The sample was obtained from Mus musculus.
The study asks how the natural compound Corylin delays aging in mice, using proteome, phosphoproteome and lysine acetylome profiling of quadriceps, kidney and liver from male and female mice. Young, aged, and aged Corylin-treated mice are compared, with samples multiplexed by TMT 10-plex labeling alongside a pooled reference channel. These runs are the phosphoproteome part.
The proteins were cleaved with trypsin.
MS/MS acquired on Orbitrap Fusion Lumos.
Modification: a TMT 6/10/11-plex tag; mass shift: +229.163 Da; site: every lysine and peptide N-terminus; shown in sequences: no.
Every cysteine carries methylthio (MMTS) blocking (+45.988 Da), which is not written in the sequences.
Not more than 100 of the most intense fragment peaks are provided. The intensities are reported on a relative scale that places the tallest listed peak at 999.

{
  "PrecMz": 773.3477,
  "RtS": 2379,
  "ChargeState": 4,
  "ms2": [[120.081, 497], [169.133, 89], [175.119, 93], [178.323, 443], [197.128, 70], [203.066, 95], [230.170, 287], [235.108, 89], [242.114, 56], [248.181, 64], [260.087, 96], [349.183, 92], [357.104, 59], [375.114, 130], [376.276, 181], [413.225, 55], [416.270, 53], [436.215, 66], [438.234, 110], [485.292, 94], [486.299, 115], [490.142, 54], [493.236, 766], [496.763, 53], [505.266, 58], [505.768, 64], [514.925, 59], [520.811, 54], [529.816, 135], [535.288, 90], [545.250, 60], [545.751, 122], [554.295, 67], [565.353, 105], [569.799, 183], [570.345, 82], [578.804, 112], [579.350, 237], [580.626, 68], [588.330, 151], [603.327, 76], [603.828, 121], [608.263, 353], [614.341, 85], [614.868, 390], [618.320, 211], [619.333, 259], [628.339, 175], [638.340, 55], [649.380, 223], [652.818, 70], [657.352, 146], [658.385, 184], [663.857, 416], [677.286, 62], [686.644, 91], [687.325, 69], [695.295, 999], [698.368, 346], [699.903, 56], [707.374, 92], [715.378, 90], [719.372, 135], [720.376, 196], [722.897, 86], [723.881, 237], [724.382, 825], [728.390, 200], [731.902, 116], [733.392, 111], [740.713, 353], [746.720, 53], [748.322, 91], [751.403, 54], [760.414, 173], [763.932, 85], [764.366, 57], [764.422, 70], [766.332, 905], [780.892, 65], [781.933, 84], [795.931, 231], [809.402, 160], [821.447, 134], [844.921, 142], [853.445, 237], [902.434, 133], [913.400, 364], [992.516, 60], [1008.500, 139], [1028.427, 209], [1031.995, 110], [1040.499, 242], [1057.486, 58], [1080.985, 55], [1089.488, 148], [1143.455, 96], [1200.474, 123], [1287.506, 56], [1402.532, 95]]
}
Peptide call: SVS(ph)KESVASM(ox)GADSGDDFASDGSSSR
Confidence: 75%
Runners-up: S(ph)VSKESVASM(ox)GADSGDDFASDGSSSR - 25%
Protein: Golgin subfamily A member 1 (Golga1, Q9CW79); Precursor neutral mass: 3089.362 Da
Matched peaks (first sequence): 695.295 is y7, 766.332 is y8, 493.236 is y5, 120.081 is imm F, 663.857 is b8++, 614.868 is b8-H3PO4++, 913.400 is y9, 608.263 is y6, 698.368 is b9-H2O++, 230.170 is tag ion, 619.333 is b7-H2O++, 1040.499 is b17-H3PO4++, 579.350 is b7-H3PO4++, 853.445 is b13-H3PO4++, 795.931 is b12-H3PO4++, 1028.427 is y10, 658.385 is b9-H3PO4++, 569.799 is b6-H2O++, 628.339 is b7++, 760.414 is b11-H3PO4++, 809.402 is b11++, 1089.488 is b17++, 844.921 is b12++, 529.816 is b6-H3PO4++, 902.434 is b13++, 375.114 is internal-DSGD, 1200.474 is y12, 731.902 is b10-H3PO4++, 486.299 is b5-H3PO4++, 578.804 is b6++, 260.087 is internal-DSG, 1143.455 is y11, 203.066 is internal-DS, 1402.532 is y14, 485.292 is b3-H3PO4, 175.119 is y1, 349.183 is y3, 707.374 is b9++, 748.322 is y8-H2O, 535.288 is b5++, 436.215 is y4, 780.892 is b10++, 677.286 is y7-H2O, 1287.506 is y13, 416.270 is b2